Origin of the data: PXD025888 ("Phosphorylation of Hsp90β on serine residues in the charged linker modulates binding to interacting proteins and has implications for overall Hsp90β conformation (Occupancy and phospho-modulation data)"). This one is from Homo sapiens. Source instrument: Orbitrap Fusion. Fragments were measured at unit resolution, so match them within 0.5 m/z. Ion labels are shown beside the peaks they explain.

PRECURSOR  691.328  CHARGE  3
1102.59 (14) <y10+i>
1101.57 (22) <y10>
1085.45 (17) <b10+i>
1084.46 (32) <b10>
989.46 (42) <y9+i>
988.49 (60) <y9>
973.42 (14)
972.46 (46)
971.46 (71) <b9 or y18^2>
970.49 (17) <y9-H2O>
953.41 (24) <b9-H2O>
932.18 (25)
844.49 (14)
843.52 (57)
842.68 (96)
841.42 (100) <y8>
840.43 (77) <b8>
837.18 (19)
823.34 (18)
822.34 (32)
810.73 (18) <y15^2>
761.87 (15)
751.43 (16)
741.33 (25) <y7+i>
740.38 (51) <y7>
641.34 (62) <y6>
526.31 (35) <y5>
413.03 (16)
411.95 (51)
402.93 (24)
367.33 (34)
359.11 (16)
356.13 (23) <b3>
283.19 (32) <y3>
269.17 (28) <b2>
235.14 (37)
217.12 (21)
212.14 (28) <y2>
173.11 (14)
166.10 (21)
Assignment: MHSPQTSAMLFTVDNEAGK(+8) - firm
PTMs: a heavy SILAC label on K19; Formula: C81[13C]6H138N22[15N]2O30S2; Cleavages seen: 12 of 18; Neutral mass: 2070.962 Da